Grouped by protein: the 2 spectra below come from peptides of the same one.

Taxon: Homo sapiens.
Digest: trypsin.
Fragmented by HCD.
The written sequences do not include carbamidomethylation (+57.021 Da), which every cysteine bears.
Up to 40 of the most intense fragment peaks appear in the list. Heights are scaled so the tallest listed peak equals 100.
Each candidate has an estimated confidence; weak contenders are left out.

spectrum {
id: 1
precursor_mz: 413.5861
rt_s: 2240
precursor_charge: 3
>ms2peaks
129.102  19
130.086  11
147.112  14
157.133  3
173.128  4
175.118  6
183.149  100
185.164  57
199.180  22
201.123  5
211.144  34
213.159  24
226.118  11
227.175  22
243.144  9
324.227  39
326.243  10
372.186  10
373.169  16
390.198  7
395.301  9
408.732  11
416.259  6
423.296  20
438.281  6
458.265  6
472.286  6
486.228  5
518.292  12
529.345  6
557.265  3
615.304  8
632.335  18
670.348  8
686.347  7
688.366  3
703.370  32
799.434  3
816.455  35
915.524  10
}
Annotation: 183.149 (a2) | 185.164 (internal-LV-CO) | 324.227 (b3) | 816.455 (y7) | 211.144 (b2) | 703.370 (y6) | 213.159 (internal-LV) | 227.175 (internal-IL) | 199.180 (internal-IL-CO) | 423.296 (b4) | 129.102 (y1-H2O) | 632.335 (y5) | 373.169 (y3-NH3) | 147.112 (y1) | 518.292 (y4) | 130.086 (y1-NH3) | 408.732 (y7²⁺) | 326.243 (internal-ILV) | 915.524 (y8) | 372.186 (y3-H2O) | 243.144 (internal-NK) | 395.301 (a4) | 615.304 (y5-NH3) | 390.198 (y3) | 686.347 (y6-NH3) | 458.265 (y8²⁺) | 486.228 (internal-NKQD) | 799.434 (y7-NH3)
Top candidate: PILVLANKQDK [99%]

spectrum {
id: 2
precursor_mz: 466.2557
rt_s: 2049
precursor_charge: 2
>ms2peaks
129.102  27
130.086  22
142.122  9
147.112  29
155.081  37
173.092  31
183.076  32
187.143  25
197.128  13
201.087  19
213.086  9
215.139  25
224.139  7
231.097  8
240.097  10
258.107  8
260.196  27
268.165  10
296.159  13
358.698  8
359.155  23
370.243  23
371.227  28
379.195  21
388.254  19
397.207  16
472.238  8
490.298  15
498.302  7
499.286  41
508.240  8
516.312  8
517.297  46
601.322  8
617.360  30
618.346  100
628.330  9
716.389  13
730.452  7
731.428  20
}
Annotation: 618.346 (y5) | 517.297 (y4) | 499.286 (y4-H2O) | 183.076 (b2-H2O) | 173.092 (a2) | 147.112 (y1) | 371.227 (y3-NH3) | 260.196 (y2) | 129.102 (y1-H2O) | 187.143 (internal-LT-CO) | 215.139 (internal-LT) | 359.155 (internal-TQ(+0.98)Q) | 370.243 (y3-H2O) | 130.086 (y1-NH3) | 731.428 (y6) | 388.254 (y3) | 201.087 (b2) | 397.207 (b4-H2O) | 197.128 (internal-LT-H2O) | 296.159 (b3-H2O) | 213.086 (internal-TQ(+0.98)-H2O) | 472.238 (internal-LTQ(+0.98)Q) | 601.322 (y5-NH3) | 258.107 (internal-Q(+0.98)Q) | 231.097 (internal-TQ(+0.98))
Top candidate: EALTQ(+0.98)QLK [98%]

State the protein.
ADP-ribosylation factor-like protein 13B (ARL13B, Q3SXY8).

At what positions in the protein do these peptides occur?
PILVLANKQDK (124-134), EALTQQLK (322-329).

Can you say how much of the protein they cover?
The coverage comes to 19 of 428 residues, or 4%.